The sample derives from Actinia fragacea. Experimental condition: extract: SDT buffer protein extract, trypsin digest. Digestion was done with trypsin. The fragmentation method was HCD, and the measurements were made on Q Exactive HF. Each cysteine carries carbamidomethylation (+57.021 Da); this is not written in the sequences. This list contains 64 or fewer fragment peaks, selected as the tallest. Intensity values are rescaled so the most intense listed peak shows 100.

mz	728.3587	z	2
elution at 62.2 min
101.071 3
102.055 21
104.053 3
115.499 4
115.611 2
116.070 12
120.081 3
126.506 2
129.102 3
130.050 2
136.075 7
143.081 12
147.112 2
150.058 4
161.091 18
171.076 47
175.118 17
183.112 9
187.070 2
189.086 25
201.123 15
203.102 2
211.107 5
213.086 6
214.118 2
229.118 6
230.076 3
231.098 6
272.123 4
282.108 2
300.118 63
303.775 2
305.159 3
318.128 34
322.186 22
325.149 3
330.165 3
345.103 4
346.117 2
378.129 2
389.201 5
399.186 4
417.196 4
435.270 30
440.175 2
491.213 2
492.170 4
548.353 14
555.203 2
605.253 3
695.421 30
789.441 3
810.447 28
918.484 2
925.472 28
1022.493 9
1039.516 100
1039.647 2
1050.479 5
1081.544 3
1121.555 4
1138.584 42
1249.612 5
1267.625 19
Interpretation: STEVNDDFIIFR
Confidence in the match: very high, 99%
Calculated monoisotopic mass: 1454.7042 Da
Mass error: -0.9 ppm
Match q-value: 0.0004
From protein: ZP domain-containing protein-like (LOC116301744, A0A6P8IIX3)
Precursor neutral mass: 1454.703 Da
Order taken from the database: S1-T2
Annotated peaks: 175.118 [y1]; 322.186 [y2]; 435.270 [y3]; 548.353 [y4]; 695.421 [y5]; 810.447 [y6]; 925.472 [y7]; 1039.516 [y8]; 1138.584 [y9]; 1267.625 [y10]; 189.086 [b2]; 318.128 [b3]; 417.196 [b4]; 305.159 [y2-NH3]; 1022.493 [y8-NH3]; 1121.555 [y9-NH3]; 1249.612 [y10-H2O]; 171.076 [b2-H2O]; 300.118 [b3-H2O]; 399.186 [b4-H2O]; 161.091 [a2]; 389.201 [a4]; 201.123 [int(EV-CO)]; 203.102 [int(TE-CO)]; 211.107 [int(EV-H2O)]; 213.086 [int(TE-H2O)]; 214.118 [int(VN)]; 229.118 [int(EV)]; 230.076 [int(ND)]; 231.098 [int(TE)]; 330.165 [int(TEV)]; 345.103 [int(NDD)]; 378.129 [int(DDF)]; 491.213 [int(DDFI)]; 492.170 [int(NDDF)]; 102.055 [E immonium]; 120.081 [F immonium]